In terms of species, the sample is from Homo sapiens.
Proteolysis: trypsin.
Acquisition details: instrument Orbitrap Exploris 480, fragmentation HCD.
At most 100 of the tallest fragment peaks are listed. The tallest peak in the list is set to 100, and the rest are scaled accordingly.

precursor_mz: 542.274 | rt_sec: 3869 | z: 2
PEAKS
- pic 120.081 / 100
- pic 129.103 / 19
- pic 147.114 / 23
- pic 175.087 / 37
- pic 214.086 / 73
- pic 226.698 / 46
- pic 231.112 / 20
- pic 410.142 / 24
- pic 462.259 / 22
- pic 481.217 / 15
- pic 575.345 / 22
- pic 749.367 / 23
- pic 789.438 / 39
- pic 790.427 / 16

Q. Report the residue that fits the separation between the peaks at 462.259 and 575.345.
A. A residue mass of 113.084, that of leucine or isoleucine (L/I), matches the observed gap of 113.086.

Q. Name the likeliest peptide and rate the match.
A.
  FM(ox)DVISIDK [0.99]

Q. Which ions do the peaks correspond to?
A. 120.081 Imm-F; 129.103 y1-H2O+; 147.114 y1+; 231.112 b2-CH4SO+; 410.142 b3+; 462.259 y4+; 575.345 y5+; 789.438 y7+

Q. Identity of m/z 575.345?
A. At m/z 575.345 the ion is y5+, which denotes the last 5 residues (ISIDK), charge 1+.

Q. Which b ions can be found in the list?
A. b3.

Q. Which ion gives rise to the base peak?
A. m/z: 120.081 | Ion: Imm-F | Description: the immonium ion of phenylalanine